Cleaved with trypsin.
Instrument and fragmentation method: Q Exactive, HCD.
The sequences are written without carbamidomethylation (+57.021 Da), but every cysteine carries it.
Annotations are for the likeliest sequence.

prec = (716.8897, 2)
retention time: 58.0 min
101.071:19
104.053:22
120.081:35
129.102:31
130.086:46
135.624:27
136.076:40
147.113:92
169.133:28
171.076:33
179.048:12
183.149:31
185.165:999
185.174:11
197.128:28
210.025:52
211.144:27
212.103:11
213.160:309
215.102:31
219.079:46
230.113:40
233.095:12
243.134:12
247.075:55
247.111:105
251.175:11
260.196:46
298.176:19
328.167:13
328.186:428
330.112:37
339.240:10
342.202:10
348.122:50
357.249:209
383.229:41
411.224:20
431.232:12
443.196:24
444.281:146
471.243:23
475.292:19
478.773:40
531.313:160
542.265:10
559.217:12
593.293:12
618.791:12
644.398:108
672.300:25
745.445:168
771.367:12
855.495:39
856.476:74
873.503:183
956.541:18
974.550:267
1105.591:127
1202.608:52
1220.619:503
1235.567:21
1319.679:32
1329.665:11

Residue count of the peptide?
The peptide has 13 residues.

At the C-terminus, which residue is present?
Lysine [K].

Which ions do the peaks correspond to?
147.113 → y(1)
260.196 → y(2)
357.249 → y(3)
444.281 → y(4)
531.313 → y(5)
644.398 → y(6)
745.445 → y(7)
873.503 → y(8)
974.550 → y(9)
1105.591 → y(10)
1220.619 → y(11)
1319.679 → y(12)
213.160 → b(2)
328.186 → b(3)
129.102 → y(1)-H2O
130.086 → y(1)-NH3
339.240 → y(3)-H2O
855.495 → y(8)-H2O
856.476 → y(8)-NH3
956.541 → y(9)-H2O
478.773 → y(9)-H2O^2
1202.608 → y(11)-H2O
542.265 → b(5)-H2O
771.367 → b(7)-H2O
185.165 → a(2)
183.149 → int PL-CO
211.144 → int PL
212.103 → int TQ-H2O
215.102 → int VD
219.079 → int DM-CO
230.113 → int TQ
233.095 → int MT
247.075 → int DM
298.176 → int SPL
330.112 → int DMT-H2O
348.122 → int DMT
101.071 → imm Q
104.053 → imm M

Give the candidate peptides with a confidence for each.
LVDMTQTISSPLK
Confidence: 99%
Alternative assignments: none

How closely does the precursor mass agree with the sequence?
The m/z should be 716.8894 in theory, so the error is +0.4 ppm.

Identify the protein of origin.
Ig-like domain-containing protein (PLOB_00026981, A0ABN8RY33), residues 686 to 698.